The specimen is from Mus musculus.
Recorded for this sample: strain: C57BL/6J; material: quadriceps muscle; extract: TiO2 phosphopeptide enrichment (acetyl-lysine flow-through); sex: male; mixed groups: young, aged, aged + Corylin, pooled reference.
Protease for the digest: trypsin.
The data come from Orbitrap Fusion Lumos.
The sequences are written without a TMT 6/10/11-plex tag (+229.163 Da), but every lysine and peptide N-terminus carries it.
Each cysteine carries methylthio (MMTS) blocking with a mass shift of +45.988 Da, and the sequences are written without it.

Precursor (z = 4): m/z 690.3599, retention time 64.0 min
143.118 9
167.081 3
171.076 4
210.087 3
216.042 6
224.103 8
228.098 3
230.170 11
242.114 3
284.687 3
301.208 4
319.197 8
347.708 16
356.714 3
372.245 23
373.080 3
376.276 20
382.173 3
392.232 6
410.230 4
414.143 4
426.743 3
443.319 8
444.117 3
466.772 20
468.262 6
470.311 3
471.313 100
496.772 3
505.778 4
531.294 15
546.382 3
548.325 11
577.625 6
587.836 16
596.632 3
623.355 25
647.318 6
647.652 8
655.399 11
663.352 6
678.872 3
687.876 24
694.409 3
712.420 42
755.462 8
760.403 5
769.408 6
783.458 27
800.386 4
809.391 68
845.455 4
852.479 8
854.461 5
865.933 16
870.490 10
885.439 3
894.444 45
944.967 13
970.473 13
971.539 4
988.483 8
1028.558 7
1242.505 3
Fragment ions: b3 (471.313), y11²⁺ (809.391), y13²⁺ (894.444), b6 (712.420), b7 (783.458), y9²⁺ (623.355), y10²⁺ (687.876), b2 (372.245), y1 (376.276), y6²⁺ (466.772), y8²⁺ (587.836), y12²⁺ (865.933), y7²⁺ (531.294), y14²⁺ (944.967), b5 (655.399), tag ion (230.170), y3 (548.325), b8 (870.490), y15²⁺ (988.483), b8-H2O (852.479), int. PSG-H2O (224.103), a7 (755.462), a3 (443.319), b10 (1028.558), y12³⁺ (577.625), y4 (663.352), imm. Y(ph) (216.042), int. GIY(+79.97) (414.143), y5²⁺ (410.230), y11-H2O²⁺ (800.386), b1 (301.208), b9 (971.539), y10-H2O²⁺ (678.872), int. Y(+79.97)E (373.080), int. PSG (242.114), b6-H2O (694.409), y13³⁺ (596.632), int. Y(+79.97)EA (444.117), y13-H2O²⁺ (885.439)
Ranked matches:
1. AAVPSGASTGIY(+79.97)EALELRDGDK: 99%
Elemental formula: C111[13C]8H195N28[15N]2O42P
Calculated mass: 2757.3992 Da
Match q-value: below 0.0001
Order not shown by the fragments: P4-S5, G20-D21